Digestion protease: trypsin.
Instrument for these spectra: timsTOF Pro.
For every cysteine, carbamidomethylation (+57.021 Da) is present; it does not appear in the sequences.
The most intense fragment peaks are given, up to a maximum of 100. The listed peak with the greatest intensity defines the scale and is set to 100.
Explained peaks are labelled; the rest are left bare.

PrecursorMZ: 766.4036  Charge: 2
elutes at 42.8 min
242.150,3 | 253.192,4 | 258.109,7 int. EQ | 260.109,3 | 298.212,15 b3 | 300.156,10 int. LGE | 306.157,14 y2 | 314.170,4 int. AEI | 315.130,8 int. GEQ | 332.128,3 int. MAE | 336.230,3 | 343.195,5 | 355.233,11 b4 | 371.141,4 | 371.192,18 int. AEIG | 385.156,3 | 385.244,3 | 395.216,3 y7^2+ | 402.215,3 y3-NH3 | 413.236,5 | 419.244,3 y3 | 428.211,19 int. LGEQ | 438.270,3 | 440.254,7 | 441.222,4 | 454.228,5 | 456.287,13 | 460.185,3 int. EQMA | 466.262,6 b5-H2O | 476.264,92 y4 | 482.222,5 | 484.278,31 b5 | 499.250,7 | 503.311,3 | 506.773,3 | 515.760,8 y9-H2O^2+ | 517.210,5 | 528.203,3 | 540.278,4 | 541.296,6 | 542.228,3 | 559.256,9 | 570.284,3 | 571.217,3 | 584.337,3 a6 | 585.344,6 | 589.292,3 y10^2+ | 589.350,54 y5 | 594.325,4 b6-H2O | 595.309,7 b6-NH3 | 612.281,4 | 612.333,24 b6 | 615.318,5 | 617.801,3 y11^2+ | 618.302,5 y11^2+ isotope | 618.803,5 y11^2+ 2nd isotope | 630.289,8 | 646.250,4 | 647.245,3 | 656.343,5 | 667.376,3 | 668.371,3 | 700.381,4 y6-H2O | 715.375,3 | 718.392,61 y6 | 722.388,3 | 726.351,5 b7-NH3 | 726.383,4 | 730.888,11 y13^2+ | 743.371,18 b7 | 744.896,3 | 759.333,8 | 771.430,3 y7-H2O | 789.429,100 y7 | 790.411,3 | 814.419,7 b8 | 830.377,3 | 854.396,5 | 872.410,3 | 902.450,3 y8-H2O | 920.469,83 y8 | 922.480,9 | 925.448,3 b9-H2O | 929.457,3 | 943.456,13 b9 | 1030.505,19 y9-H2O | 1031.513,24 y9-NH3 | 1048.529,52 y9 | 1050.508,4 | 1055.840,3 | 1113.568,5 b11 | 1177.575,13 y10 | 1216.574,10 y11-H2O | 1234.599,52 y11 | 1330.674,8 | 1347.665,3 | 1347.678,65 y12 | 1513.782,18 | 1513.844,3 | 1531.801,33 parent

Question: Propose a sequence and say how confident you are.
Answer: ALLGEQMAEIGLMR
ID confidence: confident, 99%

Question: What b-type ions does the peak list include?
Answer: b3, b4, b5, b6, b7, b8, b9 and b11.

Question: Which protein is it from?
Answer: Dihydroorotase (CCNA_02526, A0A0H3CAV9), residues 137 to 150.

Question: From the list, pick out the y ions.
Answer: y2, y3, y4, y5, y6, y7, y8, y9, y10, y11, y12 and y13.